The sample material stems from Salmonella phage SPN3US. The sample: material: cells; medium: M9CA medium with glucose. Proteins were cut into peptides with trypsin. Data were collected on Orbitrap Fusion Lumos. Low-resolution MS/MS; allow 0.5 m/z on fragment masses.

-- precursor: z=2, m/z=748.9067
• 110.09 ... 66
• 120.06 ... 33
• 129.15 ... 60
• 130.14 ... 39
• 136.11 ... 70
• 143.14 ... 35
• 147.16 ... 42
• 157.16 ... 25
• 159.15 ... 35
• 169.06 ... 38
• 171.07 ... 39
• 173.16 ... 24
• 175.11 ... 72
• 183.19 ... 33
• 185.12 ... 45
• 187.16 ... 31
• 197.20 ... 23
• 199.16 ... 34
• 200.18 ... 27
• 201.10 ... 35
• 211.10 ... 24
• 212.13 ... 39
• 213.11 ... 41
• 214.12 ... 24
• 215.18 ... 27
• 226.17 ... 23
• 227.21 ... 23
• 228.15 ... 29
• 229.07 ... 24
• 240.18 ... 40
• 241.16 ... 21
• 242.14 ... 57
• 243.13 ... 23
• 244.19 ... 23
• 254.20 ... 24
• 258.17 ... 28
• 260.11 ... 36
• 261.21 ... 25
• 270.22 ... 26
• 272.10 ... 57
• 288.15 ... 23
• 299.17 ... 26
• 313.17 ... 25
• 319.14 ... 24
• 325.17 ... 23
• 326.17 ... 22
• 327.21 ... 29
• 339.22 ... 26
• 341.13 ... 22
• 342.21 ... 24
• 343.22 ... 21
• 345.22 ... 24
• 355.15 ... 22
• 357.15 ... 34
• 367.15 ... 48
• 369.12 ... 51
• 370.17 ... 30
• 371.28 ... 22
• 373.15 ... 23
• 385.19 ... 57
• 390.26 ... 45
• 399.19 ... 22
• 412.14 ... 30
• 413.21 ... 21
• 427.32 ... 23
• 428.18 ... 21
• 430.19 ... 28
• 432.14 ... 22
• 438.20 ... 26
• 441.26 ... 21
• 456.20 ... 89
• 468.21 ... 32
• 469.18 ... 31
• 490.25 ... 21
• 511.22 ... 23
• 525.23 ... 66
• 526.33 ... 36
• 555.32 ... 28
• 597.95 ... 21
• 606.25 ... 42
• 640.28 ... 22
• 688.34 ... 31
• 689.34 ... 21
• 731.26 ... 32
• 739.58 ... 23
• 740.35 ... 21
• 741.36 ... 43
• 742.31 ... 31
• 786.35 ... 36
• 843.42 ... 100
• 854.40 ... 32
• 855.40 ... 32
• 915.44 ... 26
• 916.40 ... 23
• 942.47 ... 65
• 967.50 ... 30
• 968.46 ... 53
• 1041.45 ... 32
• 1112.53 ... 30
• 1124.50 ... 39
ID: [Delta:H(2)C(2)]-SGTIAVVGPLADSQR
Confidence in the match: highly likely, 85%
Could also be: n/a
PTMs: an acetaldehyde adduct on the N-terminus | Precursor mass error: -0.4 ppm | Share of listed intensity explained: 25% | Cleavages seen: 10 of 14 | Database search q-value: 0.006 | Order not shown by the fragments: S1-G2, L10-D12, S13-Q14
What each peak is: a2 143.14, y1-H2O 157.16, b2 171.07, y1 175.11, b3 272.10, b4-H2O 367.15, y3-NH3 373.15, b4 385.19, y3 390.26, b5-H2O 438.20, b5 456.20, b6 555.32, y6 689.34, y7 786.35, y8 843.42, y9 942.47, y10 1041.45, y11 1112.53